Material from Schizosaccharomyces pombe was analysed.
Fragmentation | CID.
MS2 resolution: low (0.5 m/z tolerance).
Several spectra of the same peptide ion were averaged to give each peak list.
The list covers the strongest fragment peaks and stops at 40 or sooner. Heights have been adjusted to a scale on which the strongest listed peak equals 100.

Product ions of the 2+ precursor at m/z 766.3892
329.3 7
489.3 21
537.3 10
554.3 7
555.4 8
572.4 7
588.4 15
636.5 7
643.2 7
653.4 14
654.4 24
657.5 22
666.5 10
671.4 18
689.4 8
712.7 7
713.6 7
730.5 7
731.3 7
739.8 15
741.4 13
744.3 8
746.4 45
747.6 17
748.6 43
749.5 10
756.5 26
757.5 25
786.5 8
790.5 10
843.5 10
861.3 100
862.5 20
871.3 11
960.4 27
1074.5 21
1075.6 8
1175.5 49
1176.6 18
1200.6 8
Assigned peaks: 329.3 -> a4; 489.3 -> y4; 554.3 -> b6-H2O; 555.4 -> b6-NH3; 572.4 -> b6; 588.4 -> y5; 653.4 -> b7-H2O; 654.4 -> b7-NH3; 657.5 -> y13-H2O++; 666.5 -> y13++; 671.4 -> b7; 689.4 -> y6; 746.4 -> y7; 747.6 -> y7 isotope; 786.5 -> b8; 843.5 -> b9; 861.3 -> y8; 960.4 -> y9; 1074.5 -> y10; 1075.6 -> y10 isotope; 1175.5 -> y11; 1176.6 -> y11 isotope
Interpretation: SLGVTNVDGTVNEAR
Reliability: very strong, 99%
Alternatives: nothing close
Modifications: none; Calculated mass: 1530.7638 Da; Share of listed intensity explained: 66%; Bond coverage: 9 of 14